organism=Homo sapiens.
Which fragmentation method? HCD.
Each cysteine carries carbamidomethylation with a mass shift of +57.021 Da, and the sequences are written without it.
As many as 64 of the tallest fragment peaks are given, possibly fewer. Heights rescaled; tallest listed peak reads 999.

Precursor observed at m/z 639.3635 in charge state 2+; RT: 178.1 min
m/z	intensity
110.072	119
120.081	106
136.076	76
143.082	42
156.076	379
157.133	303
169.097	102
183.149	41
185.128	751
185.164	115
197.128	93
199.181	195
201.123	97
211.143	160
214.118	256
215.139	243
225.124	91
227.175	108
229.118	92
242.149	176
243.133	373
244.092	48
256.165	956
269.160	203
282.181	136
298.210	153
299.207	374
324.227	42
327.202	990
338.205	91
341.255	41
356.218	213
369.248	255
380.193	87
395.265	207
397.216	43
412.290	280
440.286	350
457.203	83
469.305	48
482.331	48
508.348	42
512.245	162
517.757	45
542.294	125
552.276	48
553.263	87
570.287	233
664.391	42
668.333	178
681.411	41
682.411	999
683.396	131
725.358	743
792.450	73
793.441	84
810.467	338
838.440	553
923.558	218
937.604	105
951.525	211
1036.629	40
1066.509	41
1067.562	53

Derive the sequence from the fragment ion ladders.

The precursor's neutral mass is 1276.712 Da, given m/z 639.3635 and charge 2+.

Start at 19.018 (water plus a proton) and follow the y series from the C-terminus:
y1 156.076: +137.058 = H
y2 269.160: +113.084 = L/I
y3 397.216: +128.056 = Q
y4 512.245: +115.029 = D
y(n) 668.333: +156.088 = a gap that fits R, or G + V (order open)
y(n) 725.358: +57.025 = G
y(n) 838.440: +113.082 = L/I
y(n) 951.525: +113.085 = L/I
MH+ exceeds the last y ion by 326.19, corresponding to a gap of unknown composition

The b ions, taken from the N-terminus, build up from a proton (1.007):
b2 185.128: +184.121 = a gap that fits A + L/I (order open)
b3 256.165: +71.037 = A
b4 327.202: +71.037 = A
b5 440.286: +113.084 = L/I

From these steps alone: [184.121 Da]AALLG[156.088 Da]DQLH. Any L could be I.

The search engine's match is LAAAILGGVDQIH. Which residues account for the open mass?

184.121 = LA (calculated 184.121)
156.088 = GV (calculated 156.090)
The peptide's calculated mass is 1276.714 Da.

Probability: 99%
Assigned peaks: imm H (110.07) | int. AA (143.08) | y1 (156.08) | a2 (157.13) | b2 (185.13) | int. IL-CO (199.18) | int. AAA (214.12) | int. IL (227.18) | int. QI (242.15) | int. DQ (244.09) | b3 (256.17) | y2 (269.16) | int. AIL (298.21) | a4 (299.21) | b4 (327.20) | int. AAIL (369.25) | y3-NH3 (380.19) | y3 (397.22) | a5 (412.29) | b5 (440.29) | y4 (512.25) | y6 (668.33) | y7 (725.36) | y8 (838.44) | y9 (951.53)